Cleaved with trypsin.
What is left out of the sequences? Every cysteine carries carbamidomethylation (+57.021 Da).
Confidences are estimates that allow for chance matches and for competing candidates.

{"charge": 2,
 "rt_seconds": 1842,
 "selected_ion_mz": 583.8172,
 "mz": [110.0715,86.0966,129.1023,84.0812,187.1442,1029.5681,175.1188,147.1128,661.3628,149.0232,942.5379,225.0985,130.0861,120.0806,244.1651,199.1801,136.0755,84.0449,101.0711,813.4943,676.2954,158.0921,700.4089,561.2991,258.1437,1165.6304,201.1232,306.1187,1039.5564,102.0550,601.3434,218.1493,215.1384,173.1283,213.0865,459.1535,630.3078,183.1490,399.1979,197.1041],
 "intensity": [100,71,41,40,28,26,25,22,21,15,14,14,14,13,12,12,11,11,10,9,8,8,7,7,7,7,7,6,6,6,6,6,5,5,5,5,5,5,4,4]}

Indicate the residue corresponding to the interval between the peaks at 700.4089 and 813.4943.
The peaks are 113.0854 apart, matching leucine or isoleucine (L/I) with residue mass 113.0841.

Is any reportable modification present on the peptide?
Nope.

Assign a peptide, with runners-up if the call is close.
HSELVQANLR [very strong, 99%]

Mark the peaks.
imm. E-H2O at 84.0449 | imm. L/I at 86.0966 | imm. Q at 101.0711 | imm. E at 102.0550 | imm. H at 110.0715 | y1-NH3 at 158.0921 | y1 at 175.1188 | a2 at 197.1041 | b2 at 225.0985 | y5 at 601.3434 | y6 at 700.4089 | y7 at 813.4943 | y8 at 942.5379 | y9 at 1029.5681

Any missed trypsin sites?
Zero missed sites.

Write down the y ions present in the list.
y1, y5, y6, y7, y8 and y9.

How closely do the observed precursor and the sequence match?
The calculated m/z is 583.8175, so the error is -0.4 ppm.

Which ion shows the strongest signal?
For m/z 110.0715, the assignment is imm. H: the immonium ion of histidine.